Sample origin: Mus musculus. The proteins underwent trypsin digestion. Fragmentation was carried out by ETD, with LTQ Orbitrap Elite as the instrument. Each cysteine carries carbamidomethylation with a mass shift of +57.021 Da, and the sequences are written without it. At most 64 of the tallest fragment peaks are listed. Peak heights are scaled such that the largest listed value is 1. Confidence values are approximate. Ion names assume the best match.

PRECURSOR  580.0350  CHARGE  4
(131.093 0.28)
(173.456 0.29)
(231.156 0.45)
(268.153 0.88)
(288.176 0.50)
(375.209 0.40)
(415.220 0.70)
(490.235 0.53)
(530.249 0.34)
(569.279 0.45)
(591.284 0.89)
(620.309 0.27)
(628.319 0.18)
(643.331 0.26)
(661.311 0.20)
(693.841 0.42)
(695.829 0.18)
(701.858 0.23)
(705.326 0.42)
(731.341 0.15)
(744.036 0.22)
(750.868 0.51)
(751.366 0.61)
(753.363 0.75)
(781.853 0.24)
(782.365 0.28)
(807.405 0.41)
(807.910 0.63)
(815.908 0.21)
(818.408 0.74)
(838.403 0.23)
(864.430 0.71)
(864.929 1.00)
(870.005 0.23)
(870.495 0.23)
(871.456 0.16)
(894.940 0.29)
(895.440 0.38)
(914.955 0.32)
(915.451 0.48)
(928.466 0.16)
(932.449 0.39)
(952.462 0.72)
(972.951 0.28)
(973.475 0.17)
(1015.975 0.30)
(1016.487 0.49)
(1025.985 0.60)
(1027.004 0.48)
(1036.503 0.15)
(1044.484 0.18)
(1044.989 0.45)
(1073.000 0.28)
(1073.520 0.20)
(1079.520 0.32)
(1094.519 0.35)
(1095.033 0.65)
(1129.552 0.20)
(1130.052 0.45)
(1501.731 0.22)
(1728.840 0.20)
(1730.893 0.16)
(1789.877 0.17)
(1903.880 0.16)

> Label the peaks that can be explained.
131.093 [z1], 231.156 [c2], 268.153 [z2], 288.176 [c3], 375.209 [c4], 415.220 [z3], 490.235 [c5], 530.249 [z4], 591.284 [c6], 620.309 [z11^2+], 643.331 [z5], 693.841 [z12^2+], 695.829 [c13^2+], 705.326 [c7], 750.868 [z13^2+], 751.366 [z13^2+ iso1], 781.853 [c15^2+], 807.405 [z14^2+], 807.910 [z14^2+ iso1], 818.408 [c8], 838.403 [c16^2+], 864.430 [z15^2+], 864.929 [z15^2+ iso1], 894.940 [c17^2+], 895.440 [c17^2+ iso1], 914.955 [z16^2+], 915.451 [z16^2+ iso1], 928.466 [z8], 932.449 [c9], 952.462 [c18^2+], 1015.975 [z18^2+], 1025.985 [c19^2+], 1044.484 [z19^2+], 1044.989 [z19^2+ iso1], 1073.000 [z20^2+], 1079.520 [c10], 1094.519 [c20^2+], 1501.731 [z13+H]

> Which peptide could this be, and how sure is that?
RGGSDTNLNFDVPDGILDFHK (99%)

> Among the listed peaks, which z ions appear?
z1, z2, z3, z4, z5, z8, z11, z12, z13, z14, z15, z16, z18, z19 and z20.

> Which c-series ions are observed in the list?
c2, c3, c4, c5, c6, c7, c8, c9, c10, c13, c15, c16, c17, c18, c19 and c20.

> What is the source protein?
Transmembrane and coiled-coil domain protein 3 (Tmcc3, Q8R310), residues 43 to 63.

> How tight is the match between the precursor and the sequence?
Compared with the calculated m/z (580.0356), the error amounts to -1.1 ppm.